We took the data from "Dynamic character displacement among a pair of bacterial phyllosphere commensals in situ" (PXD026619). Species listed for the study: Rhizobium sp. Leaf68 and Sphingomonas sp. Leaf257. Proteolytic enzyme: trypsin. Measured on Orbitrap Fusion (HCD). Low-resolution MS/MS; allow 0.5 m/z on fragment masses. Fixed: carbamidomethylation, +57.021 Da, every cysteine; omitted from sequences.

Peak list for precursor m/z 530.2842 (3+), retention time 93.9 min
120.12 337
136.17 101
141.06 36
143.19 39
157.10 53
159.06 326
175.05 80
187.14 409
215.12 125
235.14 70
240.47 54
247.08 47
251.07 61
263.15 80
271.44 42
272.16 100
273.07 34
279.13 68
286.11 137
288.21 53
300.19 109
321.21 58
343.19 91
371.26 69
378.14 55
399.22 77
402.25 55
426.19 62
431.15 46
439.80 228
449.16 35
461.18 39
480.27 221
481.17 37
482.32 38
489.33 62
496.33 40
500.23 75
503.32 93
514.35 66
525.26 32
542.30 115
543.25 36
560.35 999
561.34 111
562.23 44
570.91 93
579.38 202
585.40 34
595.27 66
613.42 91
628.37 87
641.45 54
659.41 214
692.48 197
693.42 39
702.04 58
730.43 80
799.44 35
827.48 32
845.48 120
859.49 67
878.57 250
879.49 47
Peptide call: TLAIDVMDAVGTNIR
P(correct): 0.99
Mods: none
Elemental formula: C67H117N19O23S
Theoretical neutral mass: 1587.8290 Da
Explained intensity: 45%
Bonds covered: 13 of 14
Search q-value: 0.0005
Precursor neutral mass: 1587.831 Da
Order not fixed by the main ion series: T1-L2
Fragment ions: y_1-H2O 157.10, y_1 175.05, a_2 187.14, b_2 215.12, b_3 286.11, y_2 288.21, b_4 399.22, y_3 402.25, b_5-H2O 496.33, y_4 503.32, b_5 514.35, y_5-H2O 542.30, y_5-H2O iso1 543.25, y_5 560.35, y_5 iso1 561.34, b_6 613.42, y_6-H2O 641.45, y_6 659.41, y_7 730.43, y_8-H2O 827.48, y_8 845.48, b_8 859.49